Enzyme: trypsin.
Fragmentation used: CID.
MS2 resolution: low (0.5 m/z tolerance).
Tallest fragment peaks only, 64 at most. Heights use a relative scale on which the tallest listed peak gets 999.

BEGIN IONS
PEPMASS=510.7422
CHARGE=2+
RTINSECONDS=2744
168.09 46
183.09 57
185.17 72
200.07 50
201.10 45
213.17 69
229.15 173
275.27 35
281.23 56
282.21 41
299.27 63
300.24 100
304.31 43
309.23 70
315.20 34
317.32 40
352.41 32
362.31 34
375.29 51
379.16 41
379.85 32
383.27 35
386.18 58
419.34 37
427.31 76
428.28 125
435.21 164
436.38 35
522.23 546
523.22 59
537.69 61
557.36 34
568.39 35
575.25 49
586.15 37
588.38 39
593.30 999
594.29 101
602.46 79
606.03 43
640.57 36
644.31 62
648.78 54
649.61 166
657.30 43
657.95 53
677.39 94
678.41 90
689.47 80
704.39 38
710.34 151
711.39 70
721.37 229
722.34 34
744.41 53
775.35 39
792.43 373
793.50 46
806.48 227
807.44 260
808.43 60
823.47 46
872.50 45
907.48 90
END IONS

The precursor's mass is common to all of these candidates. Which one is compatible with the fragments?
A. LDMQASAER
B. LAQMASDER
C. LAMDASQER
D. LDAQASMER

D
Series b and y, matched ions: 5 for A, 5 for B, 3 for C and 11 for D.

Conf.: 0.99
Interpreted peaks: y2 +ER = 304.31 | y3 +M = 435.21 | y4 +S = 522.23 | y5 +A = 593.30 | y6 +Q = 721.37 | y7 +A = 792.43 | y8 +D = 907.48 | b2 +LD = 229.15 | b3 +A = 300.24 | b4 +Q = 428.28 | y5-H2O = 575.25 | y6-NH3 = 704.39 | y7-NH3 = 775.35 | b6-H2O = 568.39 | y3 13C = 436.38 | y4 13C = 523.22 | y5 13C = 594.29 | y6 13C = 722.34 | y7 13C = 793.50